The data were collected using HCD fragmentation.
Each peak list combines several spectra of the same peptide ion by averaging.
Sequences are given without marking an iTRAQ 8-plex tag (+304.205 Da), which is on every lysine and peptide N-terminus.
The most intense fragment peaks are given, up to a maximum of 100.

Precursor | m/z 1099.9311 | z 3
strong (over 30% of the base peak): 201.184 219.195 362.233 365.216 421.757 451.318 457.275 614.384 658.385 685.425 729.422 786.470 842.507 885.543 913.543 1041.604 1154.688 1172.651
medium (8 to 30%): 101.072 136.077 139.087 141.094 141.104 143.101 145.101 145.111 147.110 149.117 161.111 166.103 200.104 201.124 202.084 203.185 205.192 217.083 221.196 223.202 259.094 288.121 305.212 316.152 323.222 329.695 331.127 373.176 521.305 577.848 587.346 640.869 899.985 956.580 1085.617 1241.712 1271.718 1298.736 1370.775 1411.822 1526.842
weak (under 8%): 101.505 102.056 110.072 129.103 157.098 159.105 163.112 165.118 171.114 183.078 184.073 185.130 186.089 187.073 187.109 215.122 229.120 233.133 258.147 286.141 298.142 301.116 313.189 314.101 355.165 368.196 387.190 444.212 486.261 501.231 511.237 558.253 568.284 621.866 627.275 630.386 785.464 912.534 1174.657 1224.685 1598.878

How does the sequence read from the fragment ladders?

Neutral precursor mass: 3296.771 Da, from m/z 1099.9311 at charge 3+.

From a start of water plus a proton (19.018), the y ions read from the C-terminal end:
y1 451.318: +432.300 = K(+304.21)
y2 614.384: +163.066 = Y
y3 685.425: +71.041 = A
y4 786.470: +101.045 = T
y5 885.543: +99.073 = V
y6 956.580: +71.037 = A
y7 1085.617: +129.037 = E
y8 1172.651: +87.034 = S
y9 1271.718: +99.067 = V
y10 1370.775: +99.057 = V
From the last y ion to the whole peptide (MH+): 1927.00 = a stretch of undetermined residues

Take a proton (1.007) as the start and read the b series from the N-terminus:
b1 362.233: +361.226 = G with the terminal +304.21
b3 587.346: +225.113 = possibly P + Q
b4 658.385: +71.039 = A
b5 729.422: +71.037 = A
b6 842.507: +113.085 = L/I
b7 913.543: +71.036 = A
b8 1041.604: +128.061 = Q
b9 1154.688: +113.084 = L/I
b10 1241.712: +87.024 = S
b11 1298.736: +57.024 = G
b12 1411.822: +113.086 = L/I
b13 1526.842: +115.020 = D

Across the two ladders, b 1526.842 to the complement of y 1370.775: 401.17 = a stretch of undetermined residues

Partial sequence: G[225.113 Da]AALAQLSGLD[401.17 Da]VVSEAVTAYK. Leu and Ile weigh the same, so both are written L.

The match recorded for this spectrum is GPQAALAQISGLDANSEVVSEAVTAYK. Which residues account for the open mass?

225.113 Da is PQ, whose residues add up to 225.111.
401.17 Da is ANSE, whose residues add up to 401.155.
Peptide mass: 3296.771 Da (calculated).

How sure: 0.99
Labelled peaks: y1 (451.32) | b8 (1041.60) | y2 (614.38) | b6 (842.51) | y4 (786.47) | b5 (729.42) | b7 (913.54) | b9 (1154.69) | y8 (1172.65) | y3 (685.43) | b1 (362.23) | b4 (658.39) | y5 (885.54) | y9 (1271.72) | y6 (956.58) | cleaved tag (305.21) | b10 (1241.71) | b12 (1411.82) | b3 (587.35) | int(SGLD) (373.18) | b13 (1526.84) | int(NS) (202.08) | int(SE) (217.08) | y7 (1085.62) | int(SEA) (288.12) | b11 (1298.74) | int(QA) (200.10) | imm Q (101.07) | y10 (1370.78) | imm Y (136.08) | int(IS) (201.12) | int(SEV) (316.15) | int(NSE) (331.13) | int(VSEA) (387.19) | int(LAQ) (313.19) | int(LD) (229.12) | int(SEV-H2O) (298.14) | int(DAN) (301.12) | int(ISG) (258.15) | int(GLD) (286.14) | a4 (630.39) | int(DA) (187.07) | imm E (102.06) | int(GL) (171.11) | int(PQAA) (368.20) | b10-NH3 (1224.69) | int(NS-H2O) (184.07) | int(AN) (186.09) | int(AL) (185.13) | int(VS) (187.11)